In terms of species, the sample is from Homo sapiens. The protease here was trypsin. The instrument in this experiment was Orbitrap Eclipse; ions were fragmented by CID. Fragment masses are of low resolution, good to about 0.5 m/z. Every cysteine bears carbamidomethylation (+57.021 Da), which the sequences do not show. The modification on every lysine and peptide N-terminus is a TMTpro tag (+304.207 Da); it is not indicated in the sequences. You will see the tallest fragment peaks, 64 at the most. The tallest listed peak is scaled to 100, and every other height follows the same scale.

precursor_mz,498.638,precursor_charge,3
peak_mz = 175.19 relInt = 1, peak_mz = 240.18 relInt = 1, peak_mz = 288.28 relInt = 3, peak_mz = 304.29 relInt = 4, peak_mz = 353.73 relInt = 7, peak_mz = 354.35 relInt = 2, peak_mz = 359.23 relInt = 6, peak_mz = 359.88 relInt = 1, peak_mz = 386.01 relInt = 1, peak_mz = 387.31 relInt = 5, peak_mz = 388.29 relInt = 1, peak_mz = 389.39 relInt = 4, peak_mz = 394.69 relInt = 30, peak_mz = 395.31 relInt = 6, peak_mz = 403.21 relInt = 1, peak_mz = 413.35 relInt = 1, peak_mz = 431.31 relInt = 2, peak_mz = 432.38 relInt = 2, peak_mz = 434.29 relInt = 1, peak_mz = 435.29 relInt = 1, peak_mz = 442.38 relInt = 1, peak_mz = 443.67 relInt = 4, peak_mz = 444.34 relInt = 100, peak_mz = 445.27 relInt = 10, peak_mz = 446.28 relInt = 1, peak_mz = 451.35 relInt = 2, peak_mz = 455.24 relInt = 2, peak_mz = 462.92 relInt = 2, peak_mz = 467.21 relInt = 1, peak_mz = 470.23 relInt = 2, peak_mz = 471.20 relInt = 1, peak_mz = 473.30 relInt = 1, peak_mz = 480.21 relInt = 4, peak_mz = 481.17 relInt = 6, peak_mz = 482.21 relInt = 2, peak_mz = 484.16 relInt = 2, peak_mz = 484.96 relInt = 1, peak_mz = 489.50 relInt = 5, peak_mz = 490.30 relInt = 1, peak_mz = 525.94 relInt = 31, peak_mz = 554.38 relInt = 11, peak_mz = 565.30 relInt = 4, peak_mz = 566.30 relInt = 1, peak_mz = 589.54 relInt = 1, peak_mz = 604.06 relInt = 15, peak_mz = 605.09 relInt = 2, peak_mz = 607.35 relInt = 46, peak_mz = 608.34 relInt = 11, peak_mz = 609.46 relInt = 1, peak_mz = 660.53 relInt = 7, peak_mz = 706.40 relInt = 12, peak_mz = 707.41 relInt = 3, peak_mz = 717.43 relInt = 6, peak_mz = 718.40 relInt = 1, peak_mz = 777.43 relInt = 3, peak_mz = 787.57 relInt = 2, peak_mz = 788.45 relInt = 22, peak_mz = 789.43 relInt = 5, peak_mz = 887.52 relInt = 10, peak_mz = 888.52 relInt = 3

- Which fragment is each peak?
  288.28 y2 +LR | 387.31 y3 +V | 607.35 y5 +YG | 304.29 y5(2+) | 706.40 y6 +V | 353.73 y6(2+) | 777.43 y7 +A | 389.39 y7(2+) | 717.43 b4 | 788.45 b5 +A | 394.69 b5(2+) | 887.52 b6 +V | 525.94 b7(2+) +Y | 554.38 b8(2+) +G | 604.06 b9(2+) +V | 660.53 b10(2+) +L | 444.34 y4 or b6(2+) | 388.29 y3+i | 608.34 y5+i | 707.41 y6+i | 718.40 b4+i | 789.43 b5+i | 888.52 b6+i

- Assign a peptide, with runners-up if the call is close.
  1. LADLAVYGVLR (0.99)

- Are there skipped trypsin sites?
  No.

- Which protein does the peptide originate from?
  Prostaglandin E synthase 2 (PTGES2, Q9H7Z7), residues 332 to 342.

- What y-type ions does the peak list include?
  y2, y3, y5, y6 and y7.